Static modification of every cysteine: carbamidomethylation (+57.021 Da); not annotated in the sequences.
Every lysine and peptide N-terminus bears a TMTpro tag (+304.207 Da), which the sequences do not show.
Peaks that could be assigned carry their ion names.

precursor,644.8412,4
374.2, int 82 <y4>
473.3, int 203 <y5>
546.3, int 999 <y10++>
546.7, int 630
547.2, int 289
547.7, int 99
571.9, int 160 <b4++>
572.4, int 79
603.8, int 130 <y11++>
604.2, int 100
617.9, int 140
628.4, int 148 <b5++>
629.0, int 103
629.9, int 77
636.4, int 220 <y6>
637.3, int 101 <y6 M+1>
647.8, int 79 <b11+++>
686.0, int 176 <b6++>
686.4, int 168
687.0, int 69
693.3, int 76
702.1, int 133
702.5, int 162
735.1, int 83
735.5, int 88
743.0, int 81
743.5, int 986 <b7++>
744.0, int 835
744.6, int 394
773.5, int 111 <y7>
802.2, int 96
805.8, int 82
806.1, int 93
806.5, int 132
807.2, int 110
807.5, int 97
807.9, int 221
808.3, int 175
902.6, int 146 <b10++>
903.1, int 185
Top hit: KEYILN[Deamidated]DTGCHYVGAAR [fairly high]
Modified residues: deamidation on N6
Formula: C101[13C]14H180N26[15N]4O34S
Theoretical neutral mass: 2575.3350 Da
Error: +0.3 ppm
Intensity explained: 42%
Neutral mass: 2575.336 Da

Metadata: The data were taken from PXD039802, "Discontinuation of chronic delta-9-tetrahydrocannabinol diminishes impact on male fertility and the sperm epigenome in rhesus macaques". Organism: Macaca mulatta. Recorded for this sample: run type: fraction series; material: seminal fluid; mixed conditions: pre-THC, moderate THC, heavy THC and post-discontinuation samples plus pooled reference. The protease used was trypsin. The spectra were recorded on Orbitrap Fusion. The fragment scans are low resolution (about ±0.5 m/z).